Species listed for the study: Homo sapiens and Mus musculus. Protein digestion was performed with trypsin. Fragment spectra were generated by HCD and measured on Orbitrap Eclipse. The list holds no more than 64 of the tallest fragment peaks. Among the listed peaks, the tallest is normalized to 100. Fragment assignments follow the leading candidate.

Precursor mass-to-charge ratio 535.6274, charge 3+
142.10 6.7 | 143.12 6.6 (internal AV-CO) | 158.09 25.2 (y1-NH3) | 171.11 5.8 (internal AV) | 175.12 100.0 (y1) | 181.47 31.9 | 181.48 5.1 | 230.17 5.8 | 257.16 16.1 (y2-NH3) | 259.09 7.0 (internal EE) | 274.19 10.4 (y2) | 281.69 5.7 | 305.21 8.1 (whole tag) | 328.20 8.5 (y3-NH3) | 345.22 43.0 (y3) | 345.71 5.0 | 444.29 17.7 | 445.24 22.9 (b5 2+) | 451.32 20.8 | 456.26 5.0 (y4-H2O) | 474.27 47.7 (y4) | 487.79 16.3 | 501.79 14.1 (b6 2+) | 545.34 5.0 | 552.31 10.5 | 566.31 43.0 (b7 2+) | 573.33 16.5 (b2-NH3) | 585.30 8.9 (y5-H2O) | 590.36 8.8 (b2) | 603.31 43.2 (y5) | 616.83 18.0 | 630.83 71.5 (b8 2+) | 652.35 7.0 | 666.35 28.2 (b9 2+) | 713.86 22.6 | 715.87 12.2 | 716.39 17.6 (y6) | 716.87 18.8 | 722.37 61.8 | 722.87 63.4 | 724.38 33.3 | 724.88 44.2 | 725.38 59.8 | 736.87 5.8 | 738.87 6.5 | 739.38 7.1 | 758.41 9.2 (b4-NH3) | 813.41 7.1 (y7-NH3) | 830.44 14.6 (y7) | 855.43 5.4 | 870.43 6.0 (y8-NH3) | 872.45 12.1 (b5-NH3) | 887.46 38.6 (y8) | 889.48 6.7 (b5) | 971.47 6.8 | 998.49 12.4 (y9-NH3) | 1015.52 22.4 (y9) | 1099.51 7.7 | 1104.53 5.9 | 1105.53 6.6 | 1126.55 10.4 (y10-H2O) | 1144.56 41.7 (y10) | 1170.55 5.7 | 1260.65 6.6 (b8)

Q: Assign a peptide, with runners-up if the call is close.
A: (tmtpro)-REQGNIEEAVR, probability 99%